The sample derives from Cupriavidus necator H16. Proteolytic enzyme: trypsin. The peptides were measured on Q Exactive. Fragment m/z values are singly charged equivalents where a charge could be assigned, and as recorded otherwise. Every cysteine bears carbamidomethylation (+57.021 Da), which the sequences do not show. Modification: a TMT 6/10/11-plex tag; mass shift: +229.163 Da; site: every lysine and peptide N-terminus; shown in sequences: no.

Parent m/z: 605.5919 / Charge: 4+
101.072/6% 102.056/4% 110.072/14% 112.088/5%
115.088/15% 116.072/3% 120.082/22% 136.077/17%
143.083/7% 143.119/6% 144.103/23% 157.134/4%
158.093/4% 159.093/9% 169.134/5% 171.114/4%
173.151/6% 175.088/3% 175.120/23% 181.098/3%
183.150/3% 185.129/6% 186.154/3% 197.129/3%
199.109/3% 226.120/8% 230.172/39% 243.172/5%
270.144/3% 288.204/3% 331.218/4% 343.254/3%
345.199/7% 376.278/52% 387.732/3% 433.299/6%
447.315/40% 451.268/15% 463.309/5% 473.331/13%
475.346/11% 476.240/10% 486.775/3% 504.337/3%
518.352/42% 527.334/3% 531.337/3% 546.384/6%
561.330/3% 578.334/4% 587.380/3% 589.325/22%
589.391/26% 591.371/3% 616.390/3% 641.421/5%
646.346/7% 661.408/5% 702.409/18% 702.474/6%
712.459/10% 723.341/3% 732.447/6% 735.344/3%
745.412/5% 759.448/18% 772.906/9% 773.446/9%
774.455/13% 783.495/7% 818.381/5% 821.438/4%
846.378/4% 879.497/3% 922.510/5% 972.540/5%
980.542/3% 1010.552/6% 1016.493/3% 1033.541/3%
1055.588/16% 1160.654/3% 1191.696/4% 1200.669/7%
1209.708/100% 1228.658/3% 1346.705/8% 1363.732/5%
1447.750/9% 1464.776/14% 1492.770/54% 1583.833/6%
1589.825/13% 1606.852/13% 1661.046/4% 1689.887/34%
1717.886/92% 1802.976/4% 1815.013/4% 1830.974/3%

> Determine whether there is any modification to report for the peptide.
No.

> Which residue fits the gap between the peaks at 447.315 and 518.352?
Here the gap is 71.037, a match for alanine (A) with its residue mass of 71.037.

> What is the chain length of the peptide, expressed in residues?
18 amino acid residues.

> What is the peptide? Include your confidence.
DMLLAVGDRYEPQIAAAK [confident]

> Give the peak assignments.
1717.886  b13
1492.770  b11
376.278  y1
518.352  y3
447.315  y2
230.172  tag ion
1689.887  a13
589.391  y4
589.325  b3
702.409  b4
136.077  Y immonium
1464.776  a11
1589.825  b12
476.240  b2
773.446  b5
1346.705  b10-NH3
1200.669  b9
345.199  b1
702.474  y5
101.072  Q immonium
1363.732  b10
112.088  R-NH3 immonium
102.056  E immonium
1802.976  a14
561.330  a3
1830.974  b14

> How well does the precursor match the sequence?
Referenced to the computed m/z of 605.5909, the error is +1.6 ppm.